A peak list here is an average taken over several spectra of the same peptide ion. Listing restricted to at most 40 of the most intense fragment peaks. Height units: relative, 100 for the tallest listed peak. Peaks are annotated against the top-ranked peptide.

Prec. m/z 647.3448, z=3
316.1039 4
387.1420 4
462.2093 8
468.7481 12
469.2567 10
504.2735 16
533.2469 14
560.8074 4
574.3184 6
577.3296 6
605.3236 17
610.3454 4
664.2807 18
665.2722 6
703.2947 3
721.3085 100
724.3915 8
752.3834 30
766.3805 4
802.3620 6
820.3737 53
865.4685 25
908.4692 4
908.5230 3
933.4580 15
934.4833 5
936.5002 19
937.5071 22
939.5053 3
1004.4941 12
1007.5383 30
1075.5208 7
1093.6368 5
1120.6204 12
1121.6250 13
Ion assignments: 462.21 [y4], 533.25 [y5], 664.28 [y6], 721.31 [y7], 820.37 [y8], 933.46 [y9], 1004.49 [y10], 1075.52 [y11], 605.32 [b5], 752.38 [b6], 865.47 [b7], 936.50 [b8], 468.75 [b8++], 1007.54 [b9], 504.27 [b9++], 1120.62 [b10], 560.81 [b10++], 610.35 [b11++], 703.29 [y7-H2O], 802.36 [y8-H2O], 577.33 [a5], 724.39 [a6], 316.10 [AED internal], 387.14 [AAED internal], 469.26 [b8++ M+1], 937.51 [b8 M+1], 1121.63 [b10 M+1]
Proposed sequence: KYDVVFLAALVGMAAEDK - firm
Modified residues: none
Elemental formula: C89H142N20O26S
Share of listed intensity explained: 93%
Bond coverage: 10 of 17
Stretches of unproven order: K1-V5, A15-K18

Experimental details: The sample analysed here came from Zea mays. Fragment ions were generated by CID.